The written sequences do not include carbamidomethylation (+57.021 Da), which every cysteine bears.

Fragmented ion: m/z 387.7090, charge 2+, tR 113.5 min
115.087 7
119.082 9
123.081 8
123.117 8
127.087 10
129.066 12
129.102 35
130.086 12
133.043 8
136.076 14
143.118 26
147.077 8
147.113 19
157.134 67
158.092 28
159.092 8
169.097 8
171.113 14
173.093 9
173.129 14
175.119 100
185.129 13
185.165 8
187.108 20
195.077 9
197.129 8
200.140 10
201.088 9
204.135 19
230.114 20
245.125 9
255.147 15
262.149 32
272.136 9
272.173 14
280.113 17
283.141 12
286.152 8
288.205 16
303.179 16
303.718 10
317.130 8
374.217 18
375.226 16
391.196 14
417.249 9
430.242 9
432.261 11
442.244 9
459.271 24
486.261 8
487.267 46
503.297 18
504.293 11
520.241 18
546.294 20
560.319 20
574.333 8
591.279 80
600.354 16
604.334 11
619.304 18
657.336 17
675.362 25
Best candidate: SSLGSAPR
How sure: near certain
PTMs: none | Chemical formula: C31H55N11O12 | Calculated monoisotopic mass: 773.4032 Da | Error: +0.4 ppm | Matched intensity: 21% | Protein: Polyketide synthetase MbtD (Polyketide synthase) (mbtD, P71719) | Residues: 89-96 | Protein's organism: Mycobacterium tuberculosis | Precursor neutral mass: 773.403 Da | Residues the ladder does not order: S5-A6
Ions assigned:
115.087 7 none
119.082 9 none
123.081 8 none
123.117 8 none
127.087 10 none
129.066 12 none
129.102 35 none
130.086 12 none
133.043 8 none
136.076 14 none
143.118 26 none
147.077 8 a2
147.113 19 none
157.134 67 none
158.092 28 y1-NH3
159.092 8 none
169.097 8 none
171.113 14 none
173.093 9 none
173.129 14 none
175.119 100 y1
185.129 13 none
185.165 8 none
187.108 20 none
195.077 9 none
197.129 8 none
200.140 10 none
201.088 9 none
204.135 19 none
230.114 20 none
245.125 9 none
255.147 15 y2-NH3
262.149 32 none
272.136 9 none
272.173 14 y2
280.113 17 none
283.141 12 none
286.152 8 none
288.205 16 none
303.179 16 none
303.718 10 none
317.130 8 none
374.217 18 none
375.226 16 none
391.196 14 none
417.249 9 none
430.242 9 y4
432.261 11 none
442.244 9 none
459.271 24 none
486.261 8 none
487.267 46 y5
503.297 18 none
504.293 11 none
520.241 18 none
546.294 20 none
560.319 20 none
574.333 8 none
591.279 80 none
600.354 16 y6
604.334 11 none
619.304 18 none
657.336 17 none
675.362 25 none

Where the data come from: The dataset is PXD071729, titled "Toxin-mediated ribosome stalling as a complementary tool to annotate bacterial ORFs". Material from Mycobacterium tuberculosis H37Rv was analysed. The peptides come from proteins digested with trypsin. Instrument for these spectra: Orbitrap Eclipse.